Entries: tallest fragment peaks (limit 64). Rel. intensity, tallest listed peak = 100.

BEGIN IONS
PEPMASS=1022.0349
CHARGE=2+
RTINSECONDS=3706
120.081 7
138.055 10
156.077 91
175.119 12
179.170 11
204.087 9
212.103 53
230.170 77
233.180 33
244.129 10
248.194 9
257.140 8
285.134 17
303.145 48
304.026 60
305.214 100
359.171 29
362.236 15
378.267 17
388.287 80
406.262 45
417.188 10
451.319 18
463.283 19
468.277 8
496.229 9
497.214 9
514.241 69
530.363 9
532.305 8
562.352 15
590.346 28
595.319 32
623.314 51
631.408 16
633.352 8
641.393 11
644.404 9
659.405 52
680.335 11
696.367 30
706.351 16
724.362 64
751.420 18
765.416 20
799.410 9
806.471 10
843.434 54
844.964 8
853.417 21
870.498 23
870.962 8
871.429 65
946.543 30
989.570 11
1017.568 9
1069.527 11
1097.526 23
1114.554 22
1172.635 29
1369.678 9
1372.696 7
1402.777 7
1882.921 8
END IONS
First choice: [TMTpro]-TGC[Carbamidomethyl]TFPEK[TMTpro]PNFH
Estimated probability: 99%
Also possible: none found
PTMs: a TMTpro tag on the N-terminus, carbamidomethylation on C3 and a TMTpro tag on K8 | Chemical formula: C80[13C]14H141N19[15N]4O25S | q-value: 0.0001 | Species: Rattus norvegicus
Peak labels: [(120.081, "immonium F"), (156.077, "y1"), (212.103, "internal PN"), (285.134, "y2-H2O"), (303.145, "y2"), (305.214, "intact tag"), (359.171, "internal PNF"), (378.267, "a1"), (406.262, "b1"), (417.188, "y3"), (463.283, "b2"), (496.229, "y4-H2O"), (497.214, "y4-NH3"), (514.241, "y4"), (530.363, "internal K[TMTpro]P"), (562.352, "internal EK[TMTpro]"), (595.319, "a3"), (623.314, "b3"), (641.393, "internal PEK[TMTpro]-H2O"), (644.404, "internal K[TMTpro]PN"), (659.405, "internal PEK[TMTpro]"), (696.367, "a4"), (706.351, "b4-H2O"), (724.362, "b4"), (765.416, "b8++"), (806.471, "internal FPEK[TMTpro]"), (843.434, "a5"), (853.417, "b5-H2O"), (870.498, "internal PEK[TMTpro]PN"), (870.962, "b10++"), (871.429, "b5"), (946.543, "y5"), (1017.568, "internal PEK[TMTpro]PNF"), (1069.527, "a7"), (1097.526, "b7"), (1172.635, "y7")]

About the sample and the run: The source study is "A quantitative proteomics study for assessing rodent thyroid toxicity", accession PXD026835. Material from Rattus norvegicus was analysed. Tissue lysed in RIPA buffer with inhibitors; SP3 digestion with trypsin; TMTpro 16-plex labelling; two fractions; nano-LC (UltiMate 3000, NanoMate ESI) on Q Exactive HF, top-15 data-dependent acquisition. The sample: strain: Wistar (RjHan:WI), male; material: liver; fraction: 2. Protease used: trypsin. Recorded with HCD fragmentation (instrument: Q Exactive HF).